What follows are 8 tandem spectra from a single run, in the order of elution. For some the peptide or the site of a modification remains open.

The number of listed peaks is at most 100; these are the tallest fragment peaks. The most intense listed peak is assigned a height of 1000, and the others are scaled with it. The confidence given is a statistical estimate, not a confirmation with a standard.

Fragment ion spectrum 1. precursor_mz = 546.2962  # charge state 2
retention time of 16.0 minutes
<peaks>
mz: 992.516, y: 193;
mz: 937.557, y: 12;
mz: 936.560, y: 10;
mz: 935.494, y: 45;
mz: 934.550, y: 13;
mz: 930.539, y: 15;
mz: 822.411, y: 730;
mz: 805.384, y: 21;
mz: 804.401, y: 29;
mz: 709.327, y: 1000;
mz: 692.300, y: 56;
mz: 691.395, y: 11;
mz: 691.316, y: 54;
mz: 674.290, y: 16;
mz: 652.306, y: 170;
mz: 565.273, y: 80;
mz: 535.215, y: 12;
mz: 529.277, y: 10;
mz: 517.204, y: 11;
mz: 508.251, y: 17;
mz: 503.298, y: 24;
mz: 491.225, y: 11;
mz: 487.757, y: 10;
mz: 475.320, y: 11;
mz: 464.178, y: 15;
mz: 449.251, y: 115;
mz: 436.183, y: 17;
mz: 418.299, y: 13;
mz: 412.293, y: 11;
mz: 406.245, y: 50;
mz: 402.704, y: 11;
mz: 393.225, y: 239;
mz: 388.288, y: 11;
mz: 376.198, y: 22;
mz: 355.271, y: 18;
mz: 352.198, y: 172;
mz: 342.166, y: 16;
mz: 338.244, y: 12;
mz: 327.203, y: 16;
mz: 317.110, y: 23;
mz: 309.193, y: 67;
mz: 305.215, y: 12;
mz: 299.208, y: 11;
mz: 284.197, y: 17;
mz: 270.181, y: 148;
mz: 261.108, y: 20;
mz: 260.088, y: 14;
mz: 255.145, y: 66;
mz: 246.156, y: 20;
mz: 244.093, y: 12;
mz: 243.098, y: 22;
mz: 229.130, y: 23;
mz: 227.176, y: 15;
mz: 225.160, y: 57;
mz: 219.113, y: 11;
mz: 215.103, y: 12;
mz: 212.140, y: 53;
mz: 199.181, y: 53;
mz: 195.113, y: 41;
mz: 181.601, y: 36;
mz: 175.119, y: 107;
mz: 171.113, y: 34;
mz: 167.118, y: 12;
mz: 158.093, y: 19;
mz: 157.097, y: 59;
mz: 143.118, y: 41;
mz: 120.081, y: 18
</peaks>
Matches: unidentified

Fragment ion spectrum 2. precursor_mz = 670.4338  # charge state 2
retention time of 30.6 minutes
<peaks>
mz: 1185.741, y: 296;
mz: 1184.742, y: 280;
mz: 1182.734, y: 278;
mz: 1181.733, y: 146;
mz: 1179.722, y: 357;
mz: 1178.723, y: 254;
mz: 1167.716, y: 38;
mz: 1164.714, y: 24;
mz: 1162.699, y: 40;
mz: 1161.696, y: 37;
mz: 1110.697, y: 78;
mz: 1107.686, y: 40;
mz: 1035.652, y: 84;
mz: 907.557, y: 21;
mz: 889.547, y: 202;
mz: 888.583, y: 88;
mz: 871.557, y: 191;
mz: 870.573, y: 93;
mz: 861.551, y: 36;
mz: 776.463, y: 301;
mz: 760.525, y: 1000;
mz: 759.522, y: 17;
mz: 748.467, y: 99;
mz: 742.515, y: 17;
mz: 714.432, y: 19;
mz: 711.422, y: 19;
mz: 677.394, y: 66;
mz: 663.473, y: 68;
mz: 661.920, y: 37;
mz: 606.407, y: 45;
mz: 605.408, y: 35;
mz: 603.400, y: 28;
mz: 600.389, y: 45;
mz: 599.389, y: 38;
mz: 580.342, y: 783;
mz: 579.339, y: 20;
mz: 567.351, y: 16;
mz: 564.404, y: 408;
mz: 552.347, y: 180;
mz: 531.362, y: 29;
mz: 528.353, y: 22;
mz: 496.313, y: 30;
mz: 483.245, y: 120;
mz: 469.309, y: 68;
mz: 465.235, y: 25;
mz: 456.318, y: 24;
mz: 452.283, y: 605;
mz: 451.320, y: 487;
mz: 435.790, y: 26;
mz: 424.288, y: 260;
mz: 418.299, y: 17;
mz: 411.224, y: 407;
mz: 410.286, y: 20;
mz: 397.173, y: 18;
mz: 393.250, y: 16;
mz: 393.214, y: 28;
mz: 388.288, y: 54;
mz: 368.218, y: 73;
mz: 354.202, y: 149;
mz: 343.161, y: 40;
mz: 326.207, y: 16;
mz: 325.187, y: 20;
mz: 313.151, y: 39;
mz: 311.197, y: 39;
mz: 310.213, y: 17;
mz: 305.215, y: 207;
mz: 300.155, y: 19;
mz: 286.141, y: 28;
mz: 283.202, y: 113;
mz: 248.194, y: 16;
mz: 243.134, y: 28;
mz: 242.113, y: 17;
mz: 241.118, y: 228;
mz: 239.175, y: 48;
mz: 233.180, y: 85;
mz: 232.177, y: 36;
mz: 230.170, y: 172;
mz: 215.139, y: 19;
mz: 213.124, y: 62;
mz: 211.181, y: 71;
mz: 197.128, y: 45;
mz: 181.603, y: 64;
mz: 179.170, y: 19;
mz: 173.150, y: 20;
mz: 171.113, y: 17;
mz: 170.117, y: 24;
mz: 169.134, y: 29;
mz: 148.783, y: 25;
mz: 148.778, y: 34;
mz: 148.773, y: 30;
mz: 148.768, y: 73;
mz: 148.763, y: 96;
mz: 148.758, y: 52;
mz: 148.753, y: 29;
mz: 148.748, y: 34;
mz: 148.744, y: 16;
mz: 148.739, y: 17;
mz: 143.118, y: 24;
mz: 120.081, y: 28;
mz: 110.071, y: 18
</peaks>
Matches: no reliable match

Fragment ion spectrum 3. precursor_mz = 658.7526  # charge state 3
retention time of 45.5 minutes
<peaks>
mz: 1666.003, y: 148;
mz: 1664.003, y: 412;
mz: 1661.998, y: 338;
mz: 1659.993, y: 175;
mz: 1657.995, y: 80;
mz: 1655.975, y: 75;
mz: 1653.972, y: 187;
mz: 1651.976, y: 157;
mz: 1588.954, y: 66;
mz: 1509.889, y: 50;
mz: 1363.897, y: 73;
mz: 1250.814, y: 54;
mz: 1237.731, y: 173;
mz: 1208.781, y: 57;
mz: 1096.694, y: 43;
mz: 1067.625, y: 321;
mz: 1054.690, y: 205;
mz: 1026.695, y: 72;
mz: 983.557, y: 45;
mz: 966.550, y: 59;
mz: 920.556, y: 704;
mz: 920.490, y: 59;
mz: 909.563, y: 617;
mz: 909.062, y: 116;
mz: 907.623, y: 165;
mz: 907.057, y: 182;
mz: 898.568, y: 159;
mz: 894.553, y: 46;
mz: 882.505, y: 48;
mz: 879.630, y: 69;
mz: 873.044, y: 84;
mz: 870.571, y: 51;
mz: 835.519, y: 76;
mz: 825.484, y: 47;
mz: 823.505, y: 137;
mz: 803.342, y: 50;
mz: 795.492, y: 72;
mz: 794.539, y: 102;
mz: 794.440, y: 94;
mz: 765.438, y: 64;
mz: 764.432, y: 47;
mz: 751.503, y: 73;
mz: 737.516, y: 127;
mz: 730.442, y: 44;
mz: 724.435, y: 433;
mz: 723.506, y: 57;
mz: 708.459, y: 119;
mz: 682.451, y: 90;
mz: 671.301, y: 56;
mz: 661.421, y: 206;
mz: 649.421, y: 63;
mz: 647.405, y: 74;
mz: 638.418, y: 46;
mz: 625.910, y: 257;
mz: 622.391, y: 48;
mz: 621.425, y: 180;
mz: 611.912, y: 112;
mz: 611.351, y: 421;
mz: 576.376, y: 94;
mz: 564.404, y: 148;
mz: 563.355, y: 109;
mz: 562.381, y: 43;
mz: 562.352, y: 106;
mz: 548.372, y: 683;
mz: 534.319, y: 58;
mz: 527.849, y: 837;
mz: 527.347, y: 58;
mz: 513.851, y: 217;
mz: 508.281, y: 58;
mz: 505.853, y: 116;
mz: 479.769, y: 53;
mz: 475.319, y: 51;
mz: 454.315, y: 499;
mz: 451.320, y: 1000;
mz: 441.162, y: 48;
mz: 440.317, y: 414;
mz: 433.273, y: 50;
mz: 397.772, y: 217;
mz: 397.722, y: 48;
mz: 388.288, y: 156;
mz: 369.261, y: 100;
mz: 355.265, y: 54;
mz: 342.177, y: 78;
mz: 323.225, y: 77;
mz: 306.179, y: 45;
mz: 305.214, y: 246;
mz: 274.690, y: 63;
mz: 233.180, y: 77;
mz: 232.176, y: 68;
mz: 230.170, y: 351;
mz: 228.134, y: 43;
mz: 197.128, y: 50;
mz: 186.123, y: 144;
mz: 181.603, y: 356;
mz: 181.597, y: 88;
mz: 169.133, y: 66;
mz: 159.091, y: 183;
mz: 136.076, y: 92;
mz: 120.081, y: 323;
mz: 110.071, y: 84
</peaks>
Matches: unknown

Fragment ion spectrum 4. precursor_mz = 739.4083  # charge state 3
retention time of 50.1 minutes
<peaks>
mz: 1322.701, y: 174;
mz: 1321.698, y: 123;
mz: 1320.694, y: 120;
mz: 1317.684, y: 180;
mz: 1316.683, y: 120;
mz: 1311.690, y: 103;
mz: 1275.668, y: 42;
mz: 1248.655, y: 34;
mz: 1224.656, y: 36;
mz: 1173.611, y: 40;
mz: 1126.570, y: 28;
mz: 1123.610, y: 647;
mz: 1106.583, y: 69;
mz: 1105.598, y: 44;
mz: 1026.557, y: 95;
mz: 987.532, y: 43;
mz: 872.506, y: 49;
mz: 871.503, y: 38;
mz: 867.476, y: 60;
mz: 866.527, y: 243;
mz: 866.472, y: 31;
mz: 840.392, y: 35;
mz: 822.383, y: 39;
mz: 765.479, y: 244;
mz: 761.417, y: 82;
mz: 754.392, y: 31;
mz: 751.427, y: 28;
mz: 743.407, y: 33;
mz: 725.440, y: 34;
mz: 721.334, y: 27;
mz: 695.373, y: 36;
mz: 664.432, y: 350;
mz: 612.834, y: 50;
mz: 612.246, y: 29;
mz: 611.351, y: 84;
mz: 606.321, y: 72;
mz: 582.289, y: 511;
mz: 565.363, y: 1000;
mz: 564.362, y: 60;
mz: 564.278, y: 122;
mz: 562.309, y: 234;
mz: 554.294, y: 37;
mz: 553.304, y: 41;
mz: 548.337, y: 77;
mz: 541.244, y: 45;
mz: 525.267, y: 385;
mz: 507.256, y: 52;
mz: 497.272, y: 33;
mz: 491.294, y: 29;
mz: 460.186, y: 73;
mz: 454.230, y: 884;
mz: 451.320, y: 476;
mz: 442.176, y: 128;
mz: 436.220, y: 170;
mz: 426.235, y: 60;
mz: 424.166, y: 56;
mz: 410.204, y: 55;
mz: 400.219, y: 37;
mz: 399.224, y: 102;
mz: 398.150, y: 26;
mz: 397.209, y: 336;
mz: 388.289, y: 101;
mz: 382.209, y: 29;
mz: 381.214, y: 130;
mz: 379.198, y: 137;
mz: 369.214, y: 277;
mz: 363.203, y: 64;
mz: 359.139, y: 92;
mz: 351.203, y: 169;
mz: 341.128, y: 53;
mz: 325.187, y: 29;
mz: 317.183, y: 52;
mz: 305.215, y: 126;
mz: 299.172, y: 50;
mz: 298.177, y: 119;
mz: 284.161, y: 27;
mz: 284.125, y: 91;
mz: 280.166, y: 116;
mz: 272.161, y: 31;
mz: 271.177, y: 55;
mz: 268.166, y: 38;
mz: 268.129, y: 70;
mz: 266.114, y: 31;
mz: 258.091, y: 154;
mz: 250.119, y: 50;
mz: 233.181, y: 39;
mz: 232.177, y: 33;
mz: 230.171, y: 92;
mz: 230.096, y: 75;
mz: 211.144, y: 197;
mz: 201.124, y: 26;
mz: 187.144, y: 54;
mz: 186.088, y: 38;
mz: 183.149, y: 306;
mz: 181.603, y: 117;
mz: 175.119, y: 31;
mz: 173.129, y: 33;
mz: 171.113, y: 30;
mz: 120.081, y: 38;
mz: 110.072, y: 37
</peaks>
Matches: none found

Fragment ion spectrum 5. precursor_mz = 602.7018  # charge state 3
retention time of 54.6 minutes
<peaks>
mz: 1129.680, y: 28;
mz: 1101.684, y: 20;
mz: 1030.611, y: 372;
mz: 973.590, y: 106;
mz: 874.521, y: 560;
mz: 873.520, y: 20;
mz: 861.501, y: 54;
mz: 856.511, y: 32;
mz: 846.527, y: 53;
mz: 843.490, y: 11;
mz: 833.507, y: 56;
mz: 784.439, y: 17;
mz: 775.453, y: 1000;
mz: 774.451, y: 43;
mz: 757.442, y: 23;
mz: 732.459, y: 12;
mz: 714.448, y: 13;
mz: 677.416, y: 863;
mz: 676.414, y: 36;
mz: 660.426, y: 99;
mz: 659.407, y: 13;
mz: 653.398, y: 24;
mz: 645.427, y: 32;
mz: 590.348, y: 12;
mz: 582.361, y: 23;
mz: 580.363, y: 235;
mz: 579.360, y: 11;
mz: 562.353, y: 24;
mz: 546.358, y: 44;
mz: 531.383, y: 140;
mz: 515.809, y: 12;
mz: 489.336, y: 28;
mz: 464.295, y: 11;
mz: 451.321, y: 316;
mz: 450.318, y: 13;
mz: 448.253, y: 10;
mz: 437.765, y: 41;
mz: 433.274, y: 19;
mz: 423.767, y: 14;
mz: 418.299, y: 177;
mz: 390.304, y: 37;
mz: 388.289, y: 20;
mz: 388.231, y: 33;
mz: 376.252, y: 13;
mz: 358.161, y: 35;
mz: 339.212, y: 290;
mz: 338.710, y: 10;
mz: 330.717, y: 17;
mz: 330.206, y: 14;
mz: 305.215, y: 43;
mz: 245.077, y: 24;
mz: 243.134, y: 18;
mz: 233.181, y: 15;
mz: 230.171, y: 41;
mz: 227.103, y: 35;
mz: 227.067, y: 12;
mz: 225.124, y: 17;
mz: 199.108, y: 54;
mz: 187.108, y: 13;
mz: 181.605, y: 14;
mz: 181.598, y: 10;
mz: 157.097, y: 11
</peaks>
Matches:
1. [TMTpro]-ILEDVVGVPEK[TMTpro]	0.99
Interpreted peaks:
internal VG	157.097
internal PE-CO	199.108
internal LE-H2O	225.124
internal ED-H2O	227.067
internal PE	227.103
internal LE	243.134
internal ED	245.077
cleaved tag	305.215
y3-H2O^2+	330.206
y3^2+	339.212
internal LED	358.161
a1	390.304
b1	418.299
y1	451.321
b2	531.383
y2-H2O	562.353
y2	580.363
y3-H2O	659.407
b3	660.426
y3	677.416
b4-H2O	757.442
b4	775.453
y5	833.507
a5	846.527
b5-H2O	856.511
b5	874.521
b6	973.590
b7	1030.611
a8	1101.684
b8	1129.680

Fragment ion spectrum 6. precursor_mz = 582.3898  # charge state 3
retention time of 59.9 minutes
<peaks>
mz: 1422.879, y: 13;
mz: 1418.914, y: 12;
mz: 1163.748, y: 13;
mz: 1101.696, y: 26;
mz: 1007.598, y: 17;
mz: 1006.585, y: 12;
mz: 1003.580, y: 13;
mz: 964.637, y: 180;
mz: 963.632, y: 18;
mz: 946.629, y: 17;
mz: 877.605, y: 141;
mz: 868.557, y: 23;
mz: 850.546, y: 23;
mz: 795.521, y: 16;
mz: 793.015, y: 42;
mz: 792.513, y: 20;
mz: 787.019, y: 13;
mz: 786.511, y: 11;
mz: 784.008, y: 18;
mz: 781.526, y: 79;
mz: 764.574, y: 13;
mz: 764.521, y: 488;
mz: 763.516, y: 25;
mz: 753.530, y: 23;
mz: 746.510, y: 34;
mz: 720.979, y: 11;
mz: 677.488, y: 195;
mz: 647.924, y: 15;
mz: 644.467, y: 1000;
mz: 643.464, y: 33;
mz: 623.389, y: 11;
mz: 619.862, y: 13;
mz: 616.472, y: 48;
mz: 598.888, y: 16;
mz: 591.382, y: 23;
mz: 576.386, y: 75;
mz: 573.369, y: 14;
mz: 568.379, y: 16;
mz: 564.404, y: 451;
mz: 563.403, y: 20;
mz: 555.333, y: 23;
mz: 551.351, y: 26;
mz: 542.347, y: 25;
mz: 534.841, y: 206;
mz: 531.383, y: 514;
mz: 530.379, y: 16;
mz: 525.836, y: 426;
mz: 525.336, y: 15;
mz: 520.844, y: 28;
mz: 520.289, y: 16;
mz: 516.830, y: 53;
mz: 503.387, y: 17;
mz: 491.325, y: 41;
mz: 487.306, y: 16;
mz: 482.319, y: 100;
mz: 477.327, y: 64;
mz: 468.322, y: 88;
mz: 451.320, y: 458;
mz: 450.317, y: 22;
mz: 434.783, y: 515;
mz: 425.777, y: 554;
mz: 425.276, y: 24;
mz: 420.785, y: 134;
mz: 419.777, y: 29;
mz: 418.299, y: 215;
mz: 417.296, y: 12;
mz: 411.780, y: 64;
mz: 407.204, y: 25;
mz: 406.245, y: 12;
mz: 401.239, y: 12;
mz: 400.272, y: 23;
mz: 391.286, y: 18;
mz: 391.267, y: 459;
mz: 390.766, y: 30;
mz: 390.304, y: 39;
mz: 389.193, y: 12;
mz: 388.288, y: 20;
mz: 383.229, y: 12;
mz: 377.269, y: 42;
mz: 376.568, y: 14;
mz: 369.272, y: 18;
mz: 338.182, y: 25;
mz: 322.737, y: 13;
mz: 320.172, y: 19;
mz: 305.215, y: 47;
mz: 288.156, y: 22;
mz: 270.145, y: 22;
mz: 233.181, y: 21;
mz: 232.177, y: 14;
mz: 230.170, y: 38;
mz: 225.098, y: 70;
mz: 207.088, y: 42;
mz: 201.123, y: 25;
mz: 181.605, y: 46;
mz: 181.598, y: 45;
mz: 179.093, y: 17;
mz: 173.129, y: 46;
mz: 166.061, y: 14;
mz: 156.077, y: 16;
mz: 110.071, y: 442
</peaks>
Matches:
1. [TMTpro]-MK[TMTpro]LSLIK[TMTpro]	0.75
2. none of these	0.25
Interpreted peaks:
internal LS-CO	173.129
internal LS	201.123
cleaved tag	305.215
b2-H2O^2+	425.777
b2^2+	434.783
y1	451.320
b3-H2O^2+	482.319
b3^2+	491.325
b4-H2O^2+	525.836
b4^2+	534.841
y2	564.404
precursor-H2O^3+	576.386
b5^2+	591.382
b6^2+	647.924
y3	677.488
y4-H2O	746.510
y4	764.521
b2-H2O	850.546
b2	868.557
y5	877.605
b3-H2O	963.632
b5-H2O	1163.748

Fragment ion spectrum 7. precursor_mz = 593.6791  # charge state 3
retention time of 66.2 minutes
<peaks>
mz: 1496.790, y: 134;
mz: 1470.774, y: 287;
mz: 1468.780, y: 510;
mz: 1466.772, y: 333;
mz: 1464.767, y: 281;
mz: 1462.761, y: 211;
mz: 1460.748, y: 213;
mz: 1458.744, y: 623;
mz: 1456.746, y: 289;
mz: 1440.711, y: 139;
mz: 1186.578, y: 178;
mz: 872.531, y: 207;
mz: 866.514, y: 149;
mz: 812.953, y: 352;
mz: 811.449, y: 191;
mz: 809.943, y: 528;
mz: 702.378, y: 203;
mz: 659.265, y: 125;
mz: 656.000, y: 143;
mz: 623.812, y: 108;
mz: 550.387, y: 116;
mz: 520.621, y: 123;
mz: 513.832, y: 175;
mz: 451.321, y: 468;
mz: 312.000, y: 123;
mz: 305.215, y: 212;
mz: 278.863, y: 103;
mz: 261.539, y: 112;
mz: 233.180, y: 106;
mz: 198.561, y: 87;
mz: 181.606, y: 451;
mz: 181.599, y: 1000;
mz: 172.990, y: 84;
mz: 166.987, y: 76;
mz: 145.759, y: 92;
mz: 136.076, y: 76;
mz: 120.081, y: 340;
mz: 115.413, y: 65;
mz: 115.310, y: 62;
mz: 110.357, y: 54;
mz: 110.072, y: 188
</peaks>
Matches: unidentified

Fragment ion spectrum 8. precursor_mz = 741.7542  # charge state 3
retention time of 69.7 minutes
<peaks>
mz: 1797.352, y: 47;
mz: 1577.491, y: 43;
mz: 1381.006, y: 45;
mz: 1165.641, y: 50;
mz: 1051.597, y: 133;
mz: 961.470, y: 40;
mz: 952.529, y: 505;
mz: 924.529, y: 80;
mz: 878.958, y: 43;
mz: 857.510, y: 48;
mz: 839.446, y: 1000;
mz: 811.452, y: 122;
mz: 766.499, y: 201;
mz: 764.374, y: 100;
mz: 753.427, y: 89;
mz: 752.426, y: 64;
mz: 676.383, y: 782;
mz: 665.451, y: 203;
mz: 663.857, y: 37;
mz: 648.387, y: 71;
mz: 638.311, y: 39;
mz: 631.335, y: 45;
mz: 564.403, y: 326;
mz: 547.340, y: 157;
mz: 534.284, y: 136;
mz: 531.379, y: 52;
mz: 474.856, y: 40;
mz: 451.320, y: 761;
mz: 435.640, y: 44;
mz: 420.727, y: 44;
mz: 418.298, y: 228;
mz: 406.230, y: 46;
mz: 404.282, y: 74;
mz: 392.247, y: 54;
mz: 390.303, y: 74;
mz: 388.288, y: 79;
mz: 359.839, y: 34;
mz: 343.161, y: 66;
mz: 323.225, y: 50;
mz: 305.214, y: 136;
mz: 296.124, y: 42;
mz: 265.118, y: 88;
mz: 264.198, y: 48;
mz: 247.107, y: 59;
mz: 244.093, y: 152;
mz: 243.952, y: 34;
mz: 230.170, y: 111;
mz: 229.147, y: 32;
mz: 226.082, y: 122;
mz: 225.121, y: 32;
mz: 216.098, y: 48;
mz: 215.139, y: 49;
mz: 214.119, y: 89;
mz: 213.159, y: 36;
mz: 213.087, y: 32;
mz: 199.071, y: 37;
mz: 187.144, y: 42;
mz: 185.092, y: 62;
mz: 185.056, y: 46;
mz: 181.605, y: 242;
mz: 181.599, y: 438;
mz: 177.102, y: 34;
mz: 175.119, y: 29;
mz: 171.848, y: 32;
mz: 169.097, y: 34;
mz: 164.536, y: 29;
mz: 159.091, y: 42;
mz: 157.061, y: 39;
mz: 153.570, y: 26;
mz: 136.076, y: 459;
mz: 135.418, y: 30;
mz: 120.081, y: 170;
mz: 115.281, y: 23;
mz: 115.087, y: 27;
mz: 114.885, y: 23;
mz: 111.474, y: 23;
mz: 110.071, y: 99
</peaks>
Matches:
1. [TMTpro]-LEEYIVNEYTTLK[TMTpro]	0.99
Interpreted peaks:
imm Y	136.076
internal TL-CO	187.144
internal IV	213.159
internal VN	214.119
internal TL	215.139
internal NE-CO	216.098
internal NE-H2O	226.082
internal NE	244.093
internal YT-H2O	247.107
internal YT	265.118
cleaved tag	305.214
internal VNE	343.161
a1	390.303
b1	418.298
y1	451.320
b2	547.340
y2	564.403
a3	648.387
y3	665.451
b3	676.383
y4	766.499
a4	811.452
b4	839.446
a5	924.529
b5	952.529
b6	1051.597
b7	1165.641

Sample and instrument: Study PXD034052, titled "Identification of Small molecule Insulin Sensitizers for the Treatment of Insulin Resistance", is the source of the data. The sample material stems from Mus musculus. The sample: multiplex: pooled TMTpro-16plex channels of mixed experimental conditions. Digest: trypsin. The measurements used Orbitrap Eclipse as the mass spectrometer and HCD for fragmentation.